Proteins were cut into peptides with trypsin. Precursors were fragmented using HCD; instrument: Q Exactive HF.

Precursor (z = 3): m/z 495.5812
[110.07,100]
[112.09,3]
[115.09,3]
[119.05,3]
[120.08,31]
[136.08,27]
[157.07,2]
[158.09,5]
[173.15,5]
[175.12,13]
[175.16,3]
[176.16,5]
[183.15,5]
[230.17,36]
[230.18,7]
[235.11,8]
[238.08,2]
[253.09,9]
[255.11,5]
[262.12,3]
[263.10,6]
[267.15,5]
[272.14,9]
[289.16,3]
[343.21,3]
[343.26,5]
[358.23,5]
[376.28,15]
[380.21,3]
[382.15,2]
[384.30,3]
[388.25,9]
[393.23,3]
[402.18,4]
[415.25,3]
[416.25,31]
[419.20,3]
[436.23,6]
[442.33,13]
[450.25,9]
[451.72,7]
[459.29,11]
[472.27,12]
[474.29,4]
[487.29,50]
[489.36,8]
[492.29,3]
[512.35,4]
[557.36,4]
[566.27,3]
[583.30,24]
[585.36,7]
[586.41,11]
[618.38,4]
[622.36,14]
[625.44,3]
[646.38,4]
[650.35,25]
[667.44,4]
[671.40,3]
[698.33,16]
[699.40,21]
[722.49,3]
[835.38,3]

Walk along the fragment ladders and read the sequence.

From precursor m/z 495.5812 and charge 3+, the neutral mass comes to 1483.722 Da.

For the y series, read from the C-terminus and start from water plus a proton (19.018):
y1 175.12: +156.10 = R
y2 289.16: +114.04 = N
y3 436.23: +147.07 = F
y4 583.30: +147.07 = F
y5 698.33: +115.03 = D
y6 835.38: +137.05 = H
Delta (MH+ - last y): 649.35 = a gap (residues unknown)

b series | from N-terminus | start H+ (1.007):
b1 416.25: +415.24 = W with the terminal +229.16
b2 487.29: +71.04 = A
b3 650.35: +163.06 = Y

[+229.1629]-WAYHDFFNR, calculated mass 1483.720 Da, is the peptide that was matched.

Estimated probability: 99%
Ion assignments:
110.07  imm. H
112.09  imm. R-NH3
120.08  imm. F
136.08  imm. Y
158.09  y1-NH3
175.12  y1
230.17  intact tag
235.11  int(AY)
253.09  int(HD)
262.12  int(FN)
263.10  int(DF)
272.14  y2-NH3
289.16  y2
388.25  a1
416.25  b1
419.20  y3-NH3
436.23  y3
451.72  b5++
459.29  a2
487.29  b2
566.27  y4-NH3
583.30  y4
622.36  a3
650.35  b3
698.33  y5
835.38  y6
Likely co-fragmented peptide: [+229.1629]-QGGLNLSPLK[+229.1629], charge 3, m/z 495.65; its peaks: y1 376.28, b2 415.25, b3 472.27, y2 489.36, b4 585.36, y3 586.41, b5 699.40